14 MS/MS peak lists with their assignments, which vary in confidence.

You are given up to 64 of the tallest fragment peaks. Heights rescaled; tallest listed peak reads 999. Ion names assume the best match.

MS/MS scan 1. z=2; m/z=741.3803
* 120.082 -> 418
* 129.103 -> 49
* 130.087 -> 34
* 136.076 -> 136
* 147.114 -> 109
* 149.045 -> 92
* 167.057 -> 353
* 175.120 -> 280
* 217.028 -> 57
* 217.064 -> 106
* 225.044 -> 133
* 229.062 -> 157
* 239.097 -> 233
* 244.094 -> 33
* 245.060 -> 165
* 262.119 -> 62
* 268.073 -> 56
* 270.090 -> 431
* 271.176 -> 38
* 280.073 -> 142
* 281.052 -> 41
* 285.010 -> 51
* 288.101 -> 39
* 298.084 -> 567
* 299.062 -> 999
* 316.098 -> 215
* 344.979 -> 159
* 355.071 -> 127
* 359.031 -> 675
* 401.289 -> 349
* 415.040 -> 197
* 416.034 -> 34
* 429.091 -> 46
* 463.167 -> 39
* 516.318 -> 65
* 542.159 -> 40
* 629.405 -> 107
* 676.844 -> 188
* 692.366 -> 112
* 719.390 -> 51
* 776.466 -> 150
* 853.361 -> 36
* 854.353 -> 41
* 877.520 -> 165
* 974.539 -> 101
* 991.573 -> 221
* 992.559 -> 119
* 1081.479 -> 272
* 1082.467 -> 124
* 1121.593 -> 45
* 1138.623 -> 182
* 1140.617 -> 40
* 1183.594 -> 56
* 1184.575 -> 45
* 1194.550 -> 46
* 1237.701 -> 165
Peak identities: 120.082 (imm. F), 175.120 (y1), 217.064 (a2), 245.060 (b2), 271.176 (y2-NH3), 401.289 (y3), 516.318 (y4), 629.405 (y5), 776.466 (y6), 853.361 (b7), 877.520 (y7), 974.539 (y8-NH3), 991.573 (y8), 1081.479 (b9), 1121.593 (y9-NH3), 1138.623 (y9), 1194.550 (b10), 1237.701 (y10)
Best candidate: M[Oxidation]D[Dehydrated]VFNTFIDLLR, probability 90%
Backbone bonds with an ion: 10 of 11; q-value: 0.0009; Observed mass: 1480.746 Da

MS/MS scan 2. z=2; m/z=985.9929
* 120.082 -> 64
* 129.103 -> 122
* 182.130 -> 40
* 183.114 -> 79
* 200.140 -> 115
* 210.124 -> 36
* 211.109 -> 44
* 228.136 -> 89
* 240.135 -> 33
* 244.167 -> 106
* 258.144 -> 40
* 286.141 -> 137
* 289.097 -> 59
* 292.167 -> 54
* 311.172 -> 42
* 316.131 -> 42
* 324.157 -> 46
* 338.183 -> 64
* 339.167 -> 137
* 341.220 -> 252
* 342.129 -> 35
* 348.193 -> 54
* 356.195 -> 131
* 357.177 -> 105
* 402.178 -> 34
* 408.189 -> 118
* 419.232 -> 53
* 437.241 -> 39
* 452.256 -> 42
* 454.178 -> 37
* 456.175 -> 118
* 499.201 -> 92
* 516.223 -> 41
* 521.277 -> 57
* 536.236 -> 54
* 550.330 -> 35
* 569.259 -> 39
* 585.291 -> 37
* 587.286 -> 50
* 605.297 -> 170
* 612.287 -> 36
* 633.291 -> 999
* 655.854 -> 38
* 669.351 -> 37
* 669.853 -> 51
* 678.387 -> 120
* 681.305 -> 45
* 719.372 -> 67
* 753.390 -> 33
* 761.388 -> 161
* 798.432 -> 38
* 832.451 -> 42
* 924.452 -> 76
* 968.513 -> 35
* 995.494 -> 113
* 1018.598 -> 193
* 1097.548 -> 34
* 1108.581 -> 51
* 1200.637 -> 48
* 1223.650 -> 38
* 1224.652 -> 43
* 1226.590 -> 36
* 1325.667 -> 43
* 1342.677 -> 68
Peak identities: 120.082 (imm. F), 200.140 (a2), 210.124 (b2-H2O), 211.109 (b2-NH3), 228.136 (b2), 289.097 (QC[Carbamidomethyl] internal), 292.167 (YK internal), 324.157 (y3), 338.183 (b3-H2O), 339.167 (b3-NH3), 348.193 (ISF internal), 356.195 (b3), 419.232 (SFIA internal), 499.201 (b4-NH3), 516.223 (b4), 536.236 (y5), 612.287 (b5-NH3), 633.291 (y6), 669.853 (b11(2+)), 719.372 (y13-H2O(2+)), 761.388 (y7), 924.452 (y8), 995.494 (y9), 1108.581 (y10), 1342.677 (y12)
Best candidate: QVQC[Carbamidomethyl]ISFIAYKPPS[Formyl]FTG, probability 85%
Backbone bonds with an ion: 11 of 16; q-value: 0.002; Source protein: Ribulose bisphosphate carboxylase small subunit 1A, chloroplastic (RBCS-1A, P10795); Protein positions: 164-180; Observed mass: 1969.971 Da

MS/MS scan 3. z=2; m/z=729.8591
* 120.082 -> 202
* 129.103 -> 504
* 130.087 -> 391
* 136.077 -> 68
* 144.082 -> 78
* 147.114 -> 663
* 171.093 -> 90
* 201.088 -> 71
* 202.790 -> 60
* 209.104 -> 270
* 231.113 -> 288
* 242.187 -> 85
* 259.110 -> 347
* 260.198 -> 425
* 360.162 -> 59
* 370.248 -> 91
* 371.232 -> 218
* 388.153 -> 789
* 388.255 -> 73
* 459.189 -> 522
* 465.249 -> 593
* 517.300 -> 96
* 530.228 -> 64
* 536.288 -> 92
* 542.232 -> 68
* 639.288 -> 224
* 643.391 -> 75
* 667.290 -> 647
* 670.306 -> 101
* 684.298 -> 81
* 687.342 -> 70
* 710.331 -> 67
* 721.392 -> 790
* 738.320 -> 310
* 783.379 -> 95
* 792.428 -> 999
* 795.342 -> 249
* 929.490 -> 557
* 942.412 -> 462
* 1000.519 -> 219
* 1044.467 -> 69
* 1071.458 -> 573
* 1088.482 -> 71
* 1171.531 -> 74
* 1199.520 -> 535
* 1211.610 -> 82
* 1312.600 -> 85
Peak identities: 120.082 (imm. F), 129.103 (y1-H2O), 130.087 (y1-NH3), 147.114 (y1), 201.088 (EA internal), 209.104 (AH internal), 231.113 (a2), 242.187 (y2-H2O), 259.110 (b2), 260.198 (y2), 360.162 (a3), 370.248 (y3-H2O), 371.232 (y3-NH3), 388.153 (b3), 388.255 (y3), 459.189 (b4), 465.249 (y8(2+)), 517.300 (y4), 530.228 (b5), 536.288 (y10(2+)), 639.288 (a6), 667.290 (b6), 710.331 (a7), 721.392 (y6), 738.320 (b7), 792.428 (y7), 795.342 (b8), 929.490 (y8), 942.412 (b9), 1000.519 (y9), 1071.458 (b10), 1199.520 (b11), 1312.600 (b12)
Best candidate: [Glu->pyro-Glu]-EFEAAHAGFEQLK, probability 75%
Observed mass: 1457.704 Da

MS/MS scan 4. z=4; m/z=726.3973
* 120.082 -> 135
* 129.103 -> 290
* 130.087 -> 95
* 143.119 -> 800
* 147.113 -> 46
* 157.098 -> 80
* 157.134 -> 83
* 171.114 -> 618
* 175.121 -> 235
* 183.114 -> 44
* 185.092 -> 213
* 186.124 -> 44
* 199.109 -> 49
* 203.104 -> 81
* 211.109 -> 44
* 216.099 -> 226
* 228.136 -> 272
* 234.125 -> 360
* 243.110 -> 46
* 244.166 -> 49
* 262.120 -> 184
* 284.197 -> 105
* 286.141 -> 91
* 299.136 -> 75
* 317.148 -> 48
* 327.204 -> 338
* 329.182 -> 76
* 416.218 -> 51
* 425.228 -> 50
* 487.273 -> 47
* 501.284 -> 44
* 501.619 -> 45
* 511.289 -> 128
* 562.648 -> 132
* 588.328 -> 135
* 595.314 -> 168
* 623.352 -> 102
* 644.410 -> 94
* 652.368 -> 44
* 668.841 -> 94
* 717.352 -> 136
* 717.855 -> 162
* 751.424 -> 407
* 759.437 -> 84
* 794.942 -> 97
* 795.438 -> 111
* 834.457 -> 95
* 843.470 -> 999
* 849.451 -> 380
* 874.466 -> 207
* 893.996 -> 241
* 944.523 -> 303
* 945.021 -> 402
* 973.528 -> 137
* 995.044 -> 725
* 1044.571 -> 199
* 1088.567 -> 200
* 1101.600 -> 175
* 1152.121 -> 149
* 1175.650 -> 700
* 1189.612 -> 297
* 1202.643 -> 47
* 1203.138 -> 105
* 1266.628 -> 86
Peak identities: 120.082 (imm. F), 143.119 (a2), 157.098 (PS-CO internal), 171.114 (b2), 175.121 (y1), 185.092 (PS internal), 199.109 (TP internal), 203.104 (TT internal), 216.099 (NT internal), 228.136 (LN internal), 284.197 (b3), 286.141 (TPS internal), 299.136 (NTT-H2O internal), 317.148 (NTT internal), 327.204 (VLN internal), 329.182 (LNT internal), 416.218 (y7-H2O(2+)), 425.228 (y7(2+)), 501.284 (y13(3+)), 501.619 (y13(3+) 13C), 511.289 (PSPTK internal), 562.648 (y15(3+)), 588.328 (y10(2+)), 623.352 (y5), 652.368 (y11(2+)), 751.424 (y13(2+)), 794.942 (y14(2+)), 795.438 (y14(2+) 13C), 834.457 (y15-H2O(2+)), 843.470 (y15(2+)), 849.451 (y7), 893.996 (y16(2+)), 944.523 (y17(2+)), 945.021 (y17(2+) 13C), 995.044 (y18(2+)), 1044.571 (y19(2+)), 1101.600 (y20(2+)), 1152.121 (y21(2+)), 1175.650 (y10), 1202.643 (y22(2+)), 1203.138 (y22(2+) 13C)
Best candidate: AVLNTTTNVTTTPSPTKPTKPETFISR, probability 99%
Backbone bonds with an ion: 17 of 26; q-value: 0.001; Observed mass: 2901.560 Da

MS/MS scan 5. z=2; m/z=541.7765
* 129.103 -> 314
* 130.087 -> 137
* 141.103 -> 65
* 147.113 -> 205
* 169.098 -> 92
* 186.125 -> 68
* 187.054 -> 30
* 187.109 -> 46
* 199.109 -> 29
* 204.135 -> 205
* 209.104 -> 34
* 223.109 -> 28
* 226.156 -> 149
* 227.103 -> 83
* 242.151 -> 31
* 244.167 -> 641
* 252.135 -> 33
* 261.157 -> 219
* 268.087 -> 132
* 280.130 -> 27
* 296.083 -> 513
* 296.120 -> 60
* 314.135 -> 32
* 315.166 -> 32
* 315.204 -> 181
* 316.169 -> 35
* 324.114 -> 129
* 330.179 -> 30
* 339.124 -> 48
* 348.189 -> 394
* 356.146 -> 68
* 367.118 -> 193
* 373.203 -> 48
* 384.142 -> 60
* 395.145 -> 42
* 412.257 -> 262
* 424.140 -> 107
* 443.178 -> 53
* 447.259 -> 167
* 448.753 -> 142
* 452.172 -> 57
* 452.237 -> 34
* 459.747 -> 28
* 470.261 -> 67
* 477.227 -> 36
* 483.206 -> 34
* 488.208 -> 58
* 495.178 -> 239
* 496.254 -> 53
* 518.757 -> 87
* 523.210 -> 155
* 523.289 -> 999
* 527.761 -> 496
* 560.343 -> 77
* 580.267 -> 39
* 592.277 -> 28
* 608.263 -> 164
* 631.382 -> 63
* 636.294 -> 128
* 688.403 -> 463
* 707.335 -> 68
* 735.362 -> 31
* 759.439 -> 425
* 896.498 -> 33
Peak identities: no assignments
Best candidate: unidentified
Observed mass: 1081.538 Da

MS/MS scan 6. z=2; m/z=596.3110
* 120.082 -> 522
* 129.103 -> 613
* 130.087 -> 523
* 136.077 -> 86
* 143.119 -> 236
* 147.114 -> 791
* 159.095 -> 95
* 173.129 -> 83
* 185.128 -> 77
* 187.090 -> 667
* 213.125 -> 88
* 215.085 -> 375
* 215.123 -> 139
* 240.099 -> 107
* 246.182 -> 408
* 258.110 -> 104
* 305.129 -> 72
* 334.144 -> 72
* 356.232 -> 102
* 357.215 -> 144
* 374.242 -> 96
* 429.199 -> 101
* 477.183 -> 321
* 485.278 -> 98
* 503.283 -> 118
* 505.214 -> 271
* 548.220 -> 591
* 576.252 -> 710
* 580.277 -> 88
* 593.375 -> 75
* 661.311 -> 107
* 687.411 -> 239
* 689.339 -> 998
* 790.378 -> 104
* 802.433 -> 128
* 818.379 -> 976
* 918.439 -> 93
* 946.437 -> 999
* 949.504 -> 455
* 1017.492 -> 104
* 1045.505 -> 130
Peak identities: no assignments
Best candidate: none found
Observed mass: 1190.607 Da

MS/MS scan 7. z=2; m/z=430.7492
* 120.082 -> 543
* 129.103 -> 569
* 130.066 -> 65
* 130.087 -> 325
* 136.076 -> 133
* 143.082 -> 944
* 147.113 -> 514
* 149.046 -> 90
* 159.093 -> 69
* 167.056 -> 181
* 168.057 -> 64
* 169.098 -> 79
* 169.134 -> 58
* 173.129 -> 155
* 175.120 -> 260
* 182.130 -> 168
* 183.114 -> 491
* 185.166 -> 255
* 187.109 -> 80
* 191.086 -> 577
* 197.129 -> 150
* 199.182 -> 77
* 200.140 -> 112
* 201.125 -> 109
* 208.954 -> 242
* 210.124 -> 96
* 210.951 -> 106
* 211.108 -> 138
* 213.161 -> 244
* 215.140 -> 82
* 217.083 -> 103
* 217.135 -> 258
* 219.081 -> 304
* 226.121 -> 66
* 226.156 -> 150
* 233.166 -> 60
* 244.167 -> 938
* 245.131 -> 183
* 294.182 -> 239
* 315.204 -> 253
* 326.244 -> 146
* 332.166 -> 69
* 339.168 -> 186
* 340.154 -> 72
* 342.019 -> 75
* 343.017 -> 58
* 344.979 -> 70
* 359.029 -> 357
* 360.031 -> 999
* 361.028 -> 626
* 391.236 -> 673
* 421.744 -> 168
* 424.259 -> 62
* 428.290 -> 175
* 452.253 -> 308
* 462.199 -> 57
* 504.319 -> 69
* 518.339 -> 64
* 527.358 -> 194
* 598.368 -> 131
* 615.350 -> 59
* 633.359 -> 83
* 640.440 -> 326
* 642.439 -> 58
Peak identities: 120.082 (imm. F), 129.103 (y1-H2O), 130.087 (y1-NH3), 147.113 (y1), 200.140 (a2), 210.124 (b2-H2O), 211.108 (b2-NH3), 294.182 (y2), 339.168 (b3-H2O), 340.154 (b3-NH3), 391.236 (y3), 421.744 (precursor-H2O(2+)), 452.253 (b4-H2O), 504.319 (y4), 615.350 (y5-H2O), 633.359 (y5)
Best candidate: QVEIPFK, probability 99%
Backbone bonds with an ion: 5 of 6; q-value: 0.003; Observed mass: 859.484 Da

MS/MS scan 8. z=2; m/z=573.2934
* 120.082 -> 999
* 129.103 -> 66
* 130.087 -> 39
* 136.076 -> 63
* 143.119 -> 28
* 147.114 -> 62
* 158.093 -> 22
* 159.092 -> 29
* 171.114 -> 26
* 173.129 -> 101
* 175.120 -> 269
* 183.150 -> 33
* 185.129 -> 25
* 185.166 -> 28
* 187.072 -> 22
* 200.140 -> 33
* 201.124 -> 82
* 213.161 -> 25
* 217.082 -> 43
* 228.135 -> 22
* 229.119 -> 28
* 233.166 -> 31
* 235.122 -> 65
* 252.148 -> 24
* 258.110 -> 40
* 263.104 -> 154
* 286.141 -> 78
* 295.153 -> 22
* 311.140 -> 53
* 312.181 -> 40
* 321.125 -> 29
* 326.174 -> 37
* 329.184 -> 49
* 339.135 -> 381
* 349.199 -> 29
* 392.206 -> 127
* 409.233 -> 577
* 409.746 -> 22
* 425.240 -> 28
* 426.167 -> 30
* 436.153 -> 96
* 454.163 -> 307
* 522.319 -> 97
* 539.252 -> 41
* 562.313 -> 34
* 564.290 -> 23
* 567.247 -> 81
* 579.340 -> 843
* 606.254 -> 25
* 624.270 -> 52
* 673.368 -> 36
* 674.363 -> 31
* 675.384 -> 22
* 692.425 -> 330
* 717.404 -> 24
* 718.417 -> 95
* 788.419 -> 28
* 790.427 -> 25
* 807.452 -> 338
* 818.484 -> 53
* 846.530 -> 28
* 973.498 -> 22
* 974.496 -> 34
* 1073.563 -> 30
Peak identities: 120.082 (imm. F), 136.076 (imm. Y), 143.119 (LG-CO internal), 158.093 (y1-NH3), 171.114 (LG internal), 175.120 (y1), 201.124 (DL-CO internal), 229.119 (DL internal), 235.122 (PH internal), 263.104 (FD internal), 286.141 (DLG internal), 295.153 (y2-NH3), 311.140 (a2), 312.181 (y2), 321.125 (b2-H2O), 339.135 (b2), 392.206 (y3-NH3), 409.233 (y3), 426.167 (a3), 436.153 (b3-H2O), 454.163 (b3), 522.319 (y4), 539.252 (a4), 562.313 (y5-NH3), 564.290 (precursor-H2O(2+)), 567.247 (b4), 579.340 (y5), 606.254 (b5-H2O), 624.270 (b5), 692.425 (y6), 790.427 (y7-NH3), 807.452 (y7)
Best candidate: [Formyl]-YFDLGLPHR, probability 85%
Backbone bonds with an ion: 7 of 8; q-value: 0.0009; Source protein: Cytosolic isocitrate dehydrogenase [NADP] (CICDH, Q9SRZ6); Protein positions: 43-51; Observed mass: 1144.572 Da

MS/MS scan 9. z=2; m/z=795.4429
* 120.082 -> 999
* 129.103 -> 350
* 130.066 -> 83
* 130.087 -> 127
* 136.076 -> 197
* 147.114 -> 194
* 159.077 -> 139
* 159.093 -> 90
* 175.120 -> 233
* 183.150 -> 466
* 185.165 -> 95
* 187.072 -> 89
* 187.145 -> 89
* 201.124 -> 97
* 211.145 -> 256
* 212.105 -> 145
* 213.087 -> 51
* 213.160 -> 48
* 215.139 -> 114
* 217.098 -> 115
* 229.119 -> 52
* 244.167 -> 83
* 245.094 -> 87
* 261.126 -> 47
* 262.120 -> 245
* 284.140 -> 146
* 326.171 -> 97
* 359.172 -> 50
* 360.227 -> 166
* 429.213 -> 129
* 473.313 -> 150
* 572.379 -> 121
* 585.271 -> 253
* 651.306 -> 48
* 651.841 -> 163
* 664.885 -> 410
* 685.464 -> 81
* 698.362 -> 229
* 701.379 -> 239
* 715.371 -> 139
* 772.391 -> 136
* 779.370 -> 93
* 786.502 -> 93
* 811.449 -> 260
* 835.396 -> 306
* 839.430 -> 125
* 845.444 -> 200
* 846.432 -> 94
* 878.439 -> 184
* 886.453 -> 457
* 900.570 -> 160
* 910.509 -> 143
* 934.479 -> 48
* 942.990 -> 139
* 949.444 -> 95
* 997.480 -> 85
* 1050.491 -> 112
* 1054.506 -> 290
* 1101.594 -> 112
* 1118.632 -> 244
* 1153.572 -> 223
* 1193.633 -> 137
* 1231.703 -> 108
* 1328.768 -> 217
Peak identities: 120.082 (imm. F), 129.103 (y1-H2O), 130.087 (y1-NH3), 147.114 (y1), 159.093 (imm. W), 245.094 (b2-NH3), 262.120 (b2), 359.172 (b3), 360.227 (y4), 429.213 (PLW[Dioxidation] internal), 473.313 (y5), 572.379 (y6), 664.885 (y12(2+)), 685.464 (y7), 786.502 (y8), 900.570 (y9), 1101.594 (y10-NH3), 1118.632 (y10), 1231.703 (y11), 1328.768 (y12)
Best candidate: FNPLW[Dioxidation]NTLVLGGVK, probability 90%
Backbone bonds with an ion: 10 of 13; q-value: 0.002; Observed mass: 1588.871 Da

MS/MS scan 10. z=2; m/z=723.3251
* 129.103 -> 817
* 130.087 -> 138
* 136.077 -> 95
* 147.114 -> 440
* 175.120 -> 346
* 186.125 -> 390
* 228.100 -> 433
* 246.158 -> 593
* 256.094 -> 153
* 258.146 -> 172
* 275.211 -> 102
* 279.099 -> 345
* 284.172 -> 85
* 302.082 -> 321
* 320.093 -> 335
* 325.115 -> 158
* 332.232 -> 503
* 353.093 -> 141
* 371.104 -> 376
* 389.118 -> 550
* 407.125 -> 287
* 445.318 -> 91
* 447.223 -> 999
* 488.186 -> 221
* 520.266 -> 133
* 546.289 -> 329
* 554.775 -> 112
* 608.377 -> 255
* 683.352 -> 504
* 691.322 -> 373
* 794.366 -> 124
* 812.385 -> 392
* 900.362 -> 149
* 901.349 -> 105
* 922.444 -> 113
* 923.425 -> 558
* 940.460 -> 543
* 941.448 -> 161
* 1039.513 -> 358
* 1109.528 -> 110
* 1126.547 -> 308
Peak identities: 129.103 (y1-H2O), 130.087 (y1-NH3), 147.114 (y1), 256.094 (b3-CH4SO), 258.146 (y2-H2O), 302.082 (b3-H2O), 320.093 (b3), 389.118 (b4-H2O), 407.125 (b4), 447.223 (y4), 488.186 (b5-H2O), 520.266 (y9(2+)), 546.289 (y5), 554.775 (y10-H2O(2+)), 683.352 (y6), 691.322 (precursor-CH4SO(2+)), 812.385 (y7), 900.362 (b8), 922.444 (y8-H2O), 923.425 (y8-NH3), 940.460 (y8), 1039.513 (y9), 1109.528 (y10-NH3), 1126.547 (y10)
Best candidate: S[Formyl]GM[Oxidation]SVQEHVGNEK, probability 50%; or [Formyl]-SGM[Oxidation]SVQEHVGNEK, probability 40%
Observed mass: 1444.636 Da

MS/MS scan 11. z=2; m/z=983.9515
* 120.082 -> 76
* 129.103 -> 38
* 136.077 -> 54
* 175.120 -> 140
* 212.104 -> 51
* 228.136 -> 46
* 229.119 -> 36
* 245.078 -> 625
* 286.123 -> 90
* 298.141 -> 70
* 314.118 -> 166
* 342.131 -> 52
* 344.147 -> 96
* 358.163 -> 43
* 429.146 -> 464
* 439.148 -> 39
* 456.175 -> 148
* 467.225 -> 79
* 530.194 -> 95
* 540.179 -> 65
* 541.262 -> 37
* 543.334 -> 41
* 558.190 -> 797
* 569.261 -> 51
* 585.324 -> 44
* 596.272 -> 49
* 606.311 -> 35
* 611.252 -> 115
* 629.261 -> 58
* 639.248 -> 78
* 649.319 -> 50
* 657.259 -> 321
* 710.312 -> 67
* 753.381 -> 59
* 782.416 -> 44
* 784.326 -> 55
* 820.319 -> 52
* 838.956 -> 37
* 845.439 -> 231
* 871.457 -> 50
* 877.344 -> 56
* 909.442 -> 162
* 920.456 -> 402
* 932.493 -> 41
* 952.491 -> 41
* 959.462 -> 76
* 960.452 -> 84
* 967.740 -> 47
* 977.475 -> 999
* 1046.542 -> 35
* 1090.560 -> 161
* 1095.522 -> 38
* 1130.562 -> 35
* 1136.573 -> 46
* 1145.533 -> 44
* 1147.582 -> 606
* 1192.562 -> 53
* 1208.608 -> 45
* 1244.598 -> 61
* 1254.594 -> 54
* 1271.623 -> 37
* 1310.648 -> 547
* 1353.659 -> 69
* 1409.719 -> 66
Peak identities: 136.077 (imm. Y), 175.120 (y1), 228.136 (LN internal), 229.119 (ID internal), 245.078 (DE internal), 286.123 (a3), 314.118 (b3), 344.147 (DEV internal), 358.163 (IDE internal), 429.146 (b4), 467.225 (y3), 530.194 (a5), 540.179 (b5-H2O), 558.190 (b5), 596.272 (y4), 629.261 (a6), 639.248 (b6-H2O), 657.259 (b6), 710.312 (y5), 820.319 (b7), 877.344 (b8), 920.456 (y7), 959.462 (y8-H2O), 960.452 (y8-NH3), 977.475 (y8), 1090.560 (y9), 1130.562 (y10-NH3), 1147.582 (y10), 1310.648 (y11), 1409.719 (y12)
Best candidate: C[Pyro-carbamidomethyl]GIDEVYGLGPLNEYER, probability 70%
Observed mass: 1965.888 Da

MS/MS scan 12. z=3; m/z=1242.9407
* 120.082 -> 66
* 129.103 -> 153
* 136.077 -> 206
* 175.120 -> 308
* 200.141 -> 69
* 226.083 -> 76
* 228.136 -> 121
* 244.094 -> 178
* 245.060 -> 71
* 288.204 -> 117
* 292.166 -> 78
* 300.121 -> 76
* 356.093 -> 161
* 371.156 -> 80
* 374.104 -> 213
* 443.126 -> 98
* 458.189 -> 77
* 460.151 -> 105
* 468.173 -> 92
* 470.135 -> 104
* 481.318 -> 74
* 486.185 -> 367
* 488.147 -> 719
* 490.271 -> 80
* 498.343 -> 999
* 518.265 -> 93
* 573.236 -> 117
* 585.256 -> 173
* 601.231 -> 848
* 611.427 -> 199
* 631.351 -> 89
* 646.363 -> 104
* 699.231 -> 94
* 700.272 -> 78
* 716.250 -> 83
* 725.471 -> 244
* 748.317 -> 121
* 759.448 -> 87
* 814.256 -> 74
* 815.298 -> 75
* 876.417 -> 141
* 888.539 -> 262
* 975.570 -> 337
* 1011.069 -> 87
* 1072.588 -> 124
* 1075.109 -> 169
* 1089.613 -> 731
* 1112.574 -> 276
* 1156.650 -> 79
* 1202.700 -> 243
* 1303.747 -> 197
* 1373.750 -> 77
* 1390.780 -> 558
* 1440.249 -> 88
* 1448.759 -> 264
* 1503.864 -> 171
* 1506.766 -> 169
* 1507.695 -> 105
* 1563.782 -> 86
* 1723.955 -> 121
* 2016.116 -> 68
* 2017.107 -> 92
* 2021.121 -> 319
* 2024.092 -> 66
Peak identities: 136.077 (imm. Y), 175.120 (y1), 200.141 (NL-CO internal), 226.083 (EN-H2O internal), 228.136 (NL internal), 244.094 (EN internal), 245.060 (b2), 288.204 (y2), 292.166 (YK internal), 300.121 (DPS internal), 356.093 (b3-H2O), 371.156 (PSDA internal), 374.104 (b3), 458.189 (NLDD internal), 460.151 (a4), 470.135 (b4-H2O), 481.318 (y4-NH3), 486.185 (PSDAD internal), 488.147 (b4), 498.343 (y4), 518.265 (PSLGY internal), 573.236 (a5), 585.256 (PSDADV internal), 601.231 (b5), 611.427 (y5), 631.351 (PSLGYI internal), 699.231 (b6-NH3), 725.471 (y6), 814.256 (b7-NH3), 888.539 (y7), 975.570 (y8), 1011.069 (y18(2+)), 1072.588 (y9-NH3), 1075.109 (y19(2+)), 1089.613 (y9), 1156.650 (y20(2+)), 1202.700 (y10), 1303.747 (y11), 1373.750 (y12-NH3), 1390.780 (y12), 1440.249 (y26-NH3(2+)), 1448.759 (y26(2+)), 1503.864 (y13), 1563.782 (y28(2+)), 1723.955 (y15), 2021.121 (y18)
Best candidate: C[Pyro-carbamidomethyl]TENLDDPSDADVYKPSLGYISTLNSYNLPILR, probability 75%
Observed mass: 3725.800 Da

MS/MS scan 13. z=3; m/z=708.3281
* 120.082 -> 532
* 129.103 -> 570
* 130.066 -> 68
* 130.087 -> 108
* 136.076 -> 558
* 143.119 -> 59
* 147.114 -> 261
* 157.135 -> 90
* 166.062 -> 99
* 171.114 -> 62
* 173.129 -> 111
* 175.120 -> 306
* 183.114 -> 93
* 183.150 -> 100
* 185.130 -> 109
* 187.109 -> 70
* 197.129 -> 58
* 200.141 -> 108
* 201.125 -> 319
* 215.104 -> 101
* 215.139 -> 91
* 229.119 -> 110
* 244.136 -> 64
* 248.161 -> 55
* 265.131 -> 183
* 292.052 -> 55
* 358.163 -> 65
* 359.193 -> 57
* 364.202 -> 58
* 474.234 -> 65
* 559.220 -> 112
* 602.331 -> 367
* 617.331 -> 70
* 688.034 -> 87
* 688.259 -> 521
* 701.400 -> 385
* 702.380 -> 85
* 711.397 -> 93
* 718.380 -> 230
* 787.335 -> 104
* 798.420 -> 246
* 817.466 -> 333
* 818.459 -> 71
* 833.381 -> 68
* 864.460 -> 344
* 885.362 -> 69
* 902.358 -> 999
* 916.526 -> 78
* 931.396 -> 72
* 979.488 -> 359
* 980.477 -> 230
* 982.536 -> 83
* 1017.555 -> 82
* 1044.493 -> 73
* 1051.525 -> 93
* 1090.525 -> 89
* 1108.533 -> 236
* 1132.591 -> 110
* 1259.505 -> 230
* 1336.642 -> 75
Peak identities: 129.103 (y1-H2O), 130.087 (y1-NH3), 136.076 (imm. Y), 147.114 (y1), 173.129 (LS-CO internal), 183.114 (LS-H2O internal), 187.109 (VS internal), 201.125 (LS internal), 215.104 (VD internal), 229.119 (EV internal), 358.163 (DLE internal), 359.193 (y3), 559.220 (b5), 602.331 (y5), 688.259 (b6), 701.400 (y6), 787.335 (b7), 864.460 (y7), 902.358 (b8), 979.488 (y8), 1090.525 (y9-H2O), 1108.533 (y9), 1259.505 (b11), 1336.642 (y11)
Best candidate: M[Oxidation]NLSD[Dehydrated]EVDLEDYVSRPDK, probability 40%; or M[Oxidation]NLSDE[Dehydrated]VDLEDYVSRPDK, probability 25%; or M[Oxidation]NLS[Dehydrated]DEVDLEDYVSRPDK, probability 25%
Observed mass: 2121.962 Da

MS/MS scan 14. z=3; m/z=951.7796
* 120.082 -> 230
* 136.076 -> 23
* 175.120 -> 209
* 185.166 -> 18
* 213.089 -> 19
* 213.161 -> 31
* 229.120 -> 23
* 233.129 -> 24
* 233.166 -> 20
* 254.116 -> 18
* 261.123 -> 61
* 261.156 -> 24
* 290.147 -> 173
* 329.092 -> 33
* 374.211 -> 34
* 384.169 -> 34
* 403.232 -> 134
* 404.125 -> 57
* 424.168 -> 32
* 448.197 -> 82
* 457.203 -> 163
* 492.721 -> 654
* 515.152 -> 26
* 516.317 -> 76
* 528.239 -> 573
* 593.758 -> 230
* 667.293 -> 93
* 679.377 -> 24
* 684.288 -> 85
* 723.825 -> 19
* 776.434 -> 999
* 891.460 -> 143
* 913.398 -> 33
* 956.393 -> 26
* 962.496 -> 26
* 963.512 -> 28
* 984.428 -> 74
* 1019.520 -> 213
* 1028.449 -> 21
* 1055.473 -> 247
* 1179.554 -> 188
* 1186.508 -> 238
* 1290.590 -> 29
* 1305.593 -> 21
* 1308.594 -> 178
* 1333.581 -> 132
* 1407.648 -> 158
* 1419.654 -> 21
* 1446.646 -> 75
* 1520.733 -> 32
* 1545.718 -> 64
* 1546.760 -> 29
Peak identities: 120.082 (imm. F), 136.076 (imm. Y), 175.120 (y1), 185.166 (LV-CO internal), 213.089 (DP internal), 213.161 (LV internal), 229.120 (VE internal), 233.129 (PY-CO internal), 261.123 (PY internal), 290.147 (y2), 374.211 (PYL internal), 403.232 (y3), 404.125 (C[Carbamidomethyl]GAD internal), 424.168 (b3-H2O), 516.317 (y4), 679.377 (y5), 684.288 (b5-H2O), 776.434 (y6), 891.460 (y7), 913.398 (b7), 962.496 (y8), 984.428 (b8), 1019.520 (y9), 1055.473 (b9), 1179.554 (y10), 1186.508 (b10), 1290.590 (y11-H2O), 1305.593 (a11), 1308.594 (y11), 1333.581 (b11), 1407.648 (y12), 1446.646 (b12), 1520.733 (y13), 1545.718 (b13)
Best candidate: M[Oxidation]FFPYT[Dehydrated]QAAMFLVEC[Carbamidomethyl]GADPYLIDR, probability 65%
Observed mass: 2852.317 Da

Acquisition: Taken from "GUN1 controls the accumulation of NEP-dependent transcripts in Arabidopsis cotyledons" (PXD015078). Organism: Arabidopsis thaliana. Digestion: trypsin. The mass spectrometer used for acquisition was Q Exactive.